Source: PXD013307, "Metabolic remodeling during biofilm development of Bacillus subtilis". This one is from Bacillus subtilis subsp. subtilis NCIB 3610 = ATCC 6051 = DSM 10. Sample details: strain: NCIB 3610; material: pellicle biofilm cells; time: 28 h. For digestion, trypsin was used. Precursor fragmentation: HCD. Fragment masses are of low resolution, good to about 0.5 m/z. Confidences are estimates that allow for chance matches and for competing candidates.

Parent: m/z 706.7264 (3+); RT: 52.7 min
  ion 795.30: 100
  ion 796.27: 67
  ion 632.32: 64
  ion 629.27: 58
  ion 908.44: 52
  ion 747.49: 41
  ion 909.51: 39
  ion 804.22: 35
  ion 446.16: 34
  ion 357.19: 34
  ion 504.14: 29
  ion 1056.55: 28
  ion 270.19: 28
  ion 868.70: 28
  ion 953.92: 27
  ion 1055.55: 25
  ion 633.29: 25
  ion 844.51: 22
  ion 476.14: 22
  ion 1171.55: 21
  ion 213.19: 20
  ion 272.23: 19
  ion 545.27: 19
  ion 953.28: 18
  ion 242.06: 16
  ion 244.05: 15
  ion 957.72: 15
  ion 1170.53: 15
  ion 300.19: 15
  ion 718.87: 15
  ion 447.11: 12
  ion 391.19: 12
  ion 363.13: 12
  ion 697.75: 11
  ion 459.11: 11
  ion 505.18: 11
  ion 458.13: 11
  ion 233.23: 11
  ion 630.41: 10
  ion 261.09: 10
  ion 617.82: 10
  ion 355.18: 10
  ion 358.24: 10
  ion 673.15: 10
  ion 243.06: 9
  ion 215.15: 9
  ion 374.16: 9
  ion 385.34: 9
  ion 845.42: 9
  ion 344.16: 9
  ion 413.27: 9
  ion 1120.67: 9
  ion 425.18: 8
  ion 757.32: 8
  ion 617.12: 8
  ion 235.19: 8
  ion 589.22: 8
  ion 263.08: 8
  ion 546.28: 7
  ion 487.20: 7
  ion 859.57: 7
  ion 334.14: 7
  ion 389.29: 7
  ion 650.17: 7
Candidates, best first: {"VLGLELGSNDYISKPFLPR": "99%"}
Calculated mass: 2117.1521 Da
Error: +2.5 ppm
Backbone bonds with an ion: 12 of 18
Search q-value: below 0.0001
Fragment assignments: 629.27: y5, 747.49: y13(2+), 804.22: y14(2+), 270.19: b3, 868.70: y15(2+), 844.51: y7, 213.19: b2, 272.23: y2, 957.72: y8, 718.87: y12(2+), 630.41: y5 iso1, 385.34: y3, 845.42: y7 iso1, 1120.67: y9, 859.57: y15-H2O(2+)